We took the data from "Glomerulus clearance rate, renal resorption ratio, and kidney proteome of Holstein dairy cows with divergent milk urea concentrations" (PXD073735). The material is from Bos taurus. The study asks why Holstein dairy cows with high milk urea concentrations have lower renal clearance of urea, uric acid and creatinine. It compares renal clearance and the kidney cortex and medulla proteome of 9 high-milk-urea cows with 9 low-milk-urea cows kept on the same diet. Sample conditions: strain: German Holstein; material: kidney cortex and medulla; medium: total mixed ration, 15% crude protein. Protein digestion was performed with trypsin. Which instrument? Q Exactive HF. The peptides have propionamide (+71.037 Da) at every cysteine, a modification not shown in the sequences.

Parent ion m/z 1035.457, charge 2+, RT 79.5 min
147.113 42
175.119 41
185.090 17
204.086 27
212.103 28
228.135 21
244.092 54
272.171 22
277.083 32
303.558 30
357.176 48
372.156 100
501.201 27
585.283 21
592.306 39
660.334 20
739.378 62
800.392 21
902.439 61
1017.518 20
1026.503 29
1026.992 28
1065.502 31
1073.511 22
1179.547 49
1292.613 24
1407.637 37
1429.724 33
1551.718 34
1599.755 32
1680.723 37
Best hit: ELM(+15.99)EGSDLNYYFNW(+31.99)IK, probability 85%
Theoretical neutral mass: 2068.9088 Da | Share of listed intensity explained: 55% | Backbone bonds with an ion: 10 of 15 | Source protein: V-type proton ATPase subunit H (ATP6V1H, O46563) | Position in protein: 154-169 | Protein's organism: Bos taurus
Fragment annotation: [(147.113, "y1"), (228.135, "int. LN"), (277.083, "int. M(+15.99)E"), (372.156, "b3-H2O"), (501.201, "b4-H2O"), (592.306, "y4"), (739.378, "y5"), (902.439, "y6"), (1065.502, "y7"), (1179.547, "y8"), (1292.613, "y9"), (1407.637, "y10"), (1551.718, "y12"), (1680.723, "y13")]